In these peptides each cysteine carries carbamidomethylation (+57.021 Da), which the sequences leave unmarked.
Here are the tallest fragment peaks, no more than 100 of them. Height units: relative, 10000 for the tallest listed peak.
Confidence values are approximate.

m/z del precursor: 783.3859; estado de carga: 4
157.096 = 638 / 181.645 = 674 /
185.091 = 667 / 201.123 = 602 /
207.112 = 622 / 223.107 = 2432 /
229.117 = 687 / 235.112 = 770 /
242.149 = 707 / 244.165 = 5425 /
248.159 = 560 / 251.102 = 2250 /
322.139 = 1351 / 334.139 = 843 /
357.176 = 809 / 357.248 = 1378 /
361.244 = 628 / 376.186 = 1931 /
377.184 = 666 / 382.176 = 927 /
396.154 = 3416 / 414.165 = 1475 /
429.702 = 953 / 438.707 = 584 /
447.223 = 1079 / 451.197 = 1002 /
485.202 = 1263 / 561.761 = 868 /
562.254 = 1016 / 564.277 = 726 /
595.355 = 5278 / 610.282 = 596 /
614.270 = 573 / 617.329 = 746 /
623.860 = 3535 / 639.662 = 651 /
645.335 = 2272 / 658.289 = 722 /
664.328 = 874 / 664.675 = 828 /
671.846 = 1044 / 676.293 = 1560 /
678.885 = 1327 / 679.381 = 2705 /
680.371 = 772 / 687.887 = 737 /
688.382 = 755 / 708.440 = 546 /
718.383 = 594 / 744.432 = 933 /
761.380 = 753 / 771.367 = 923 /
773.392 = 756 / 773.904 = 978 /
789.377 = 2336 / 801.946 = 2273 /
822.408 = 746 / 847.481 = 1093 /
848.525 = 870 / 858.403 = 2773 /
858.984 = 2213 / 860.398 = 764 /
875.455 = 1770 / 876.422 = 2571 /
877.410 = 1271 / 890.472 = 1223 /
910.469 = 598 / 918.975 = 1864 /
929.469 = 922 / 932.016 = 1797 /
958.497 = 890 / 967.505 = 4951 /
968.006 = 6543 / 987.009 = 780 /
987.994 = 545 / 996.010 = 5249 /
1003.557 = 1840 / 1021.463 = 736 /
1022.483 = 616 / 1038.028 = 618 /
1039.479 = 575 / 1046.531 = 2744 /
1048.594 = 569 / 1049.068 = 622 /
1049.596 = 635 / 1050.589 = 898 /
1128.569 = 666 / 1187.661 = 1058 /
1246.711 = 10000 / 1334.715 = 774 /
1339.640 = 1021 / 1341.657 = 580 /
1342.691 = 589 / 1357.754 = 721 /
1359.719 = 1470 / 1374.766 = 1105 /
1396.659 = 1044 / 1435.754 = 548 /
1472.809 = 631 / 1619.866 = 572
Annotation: 248.159 [y2], 361.244 [y3], 595.355 [y5], 708.440 [y6], 1050.589 [y9], 1187.661 [y10], 1334.715 [y11], 1435.754 [y12], 718.383 [y12^2+], 875.455 [y14^2+], 918.975 [y15^2+], 967.505 [y16^2+], 645.335 [y16^3+], 996.010 [y17^2+], 1046.531 [y18^2+], 185.091 [b2], 562.254 [b5], 676.293 [b7], 789.377 [b8], 876.422 [b9], 1039.479 [b10], 773.904 [y13-17^2+], 910.469 [y15-17^2+], 958.497 [y16-18^2+], 987.009 [y17-18^2+], 1038.028 [y18-17^2+], 658.289 [b7-18], 771.367 [b8-18], 858.403 [b9-18], 1021.463 [b10-18], 157.096 [a2], 761.380 [a8], 322.139 [int YTG], 357.176 [int EGGI], 377.184 [int QTF], 968.006 [y16^2+ 13C]
Interpretation: SPFTEGGISYTGPSWQTFHDNLLPHLTK
Reliability: confident, 99%
Chemical formula: C144H208N36O43
Monoisotopic mass: 3129.5196 Da
Bond coverage: 18 of 27
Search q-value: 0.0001
Protein match: Vacuolar cation-chloride cotransporter 1 (VHC1, P38329)
Location: 244-271
Protein's organism: Saccharomyces cerevisiae
Neutral mass: 3129.514 Da
Stretches of unproven order: S1-P2, F3-E5, W15-Q16, D20-L22, P24-H25, T27-K28

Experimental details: Species of origin: Saccharomyces cerevisiae. The study asks which proteins, especially retromer cargoes, accumulate in the vacuole when the retromer subunit Vps35 is missing. Vacuoles were isolated from wild-type and vps35 deletion budding yeast grown to stationary phase and compared by label-free proteomics. Recorded for this sample: strain: BY4741; material: isolated vacuoles; genotype: vps35 deletion; time: stationary phase. Protease: trypsin. Mass spectrometer: Orbitrap Eclipse. Fragmentation method: HCD.